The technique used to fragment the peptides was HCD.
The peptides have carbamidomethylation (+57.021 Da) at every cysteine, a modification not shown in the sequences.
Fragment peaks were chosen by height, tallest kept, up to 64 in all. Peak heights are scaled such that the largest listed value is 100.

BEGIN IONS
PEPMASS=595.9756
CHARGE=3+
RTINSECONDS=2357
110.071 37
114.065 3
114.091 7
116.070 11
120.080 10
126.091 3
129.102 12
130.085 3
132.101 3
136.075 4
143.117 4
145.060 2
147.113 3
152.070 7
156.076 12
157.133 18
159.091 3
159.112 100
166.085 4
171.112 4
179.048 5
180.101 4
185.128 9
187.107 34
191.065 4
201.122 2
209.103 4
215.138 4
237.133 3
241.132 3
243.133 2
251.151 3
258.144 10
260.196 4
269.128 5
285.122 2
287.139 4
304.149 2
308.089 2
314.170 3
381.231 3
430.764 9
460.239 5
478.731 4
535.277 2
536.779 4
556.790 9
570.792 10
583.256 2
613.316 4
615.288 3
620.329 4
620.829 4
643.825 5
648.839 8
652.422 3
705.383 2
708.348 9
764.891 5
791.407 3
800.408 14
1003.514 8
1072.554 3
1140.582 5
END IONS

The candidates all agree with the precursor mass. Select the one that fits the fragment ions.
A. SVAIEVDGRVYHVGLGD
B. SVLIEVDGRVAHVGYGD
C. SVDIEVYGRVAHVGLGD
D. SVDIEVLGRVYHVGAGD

Answer A: SVAIEVDGRVYHVGLGD. Matched b and y ions by option: 11 for A, 3 for B, 5 for C and 3 for D.

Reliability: 0.99
Assigned peaks: 159.112 -> a2 | 110.071 -> immonium H | 187.107 -> b2 | 157.133 -> int AI-CO | 800.408 -> y15^2+ | 258.144 -> b3 | 708.348 -> y13^2+ | 185.128 -> int AI | 643.825 -> y12^2+ | 764.891 -> y14^2+ | 460.239 -> y5 | 191.065 -> y2 | 536.779 -> y10^2+ | 171.112 -> int VA | 143.117 -> int VA-CO | 136.075 -> immonium Y | 215.138 -> int IE-CO | 791.407 -> y15-H2O^2+ | 1072.554 -> y10 | 237.133 -> int HV | 314.170 -> int AIE | 304.149 -> y3 | 243.133 -> int IE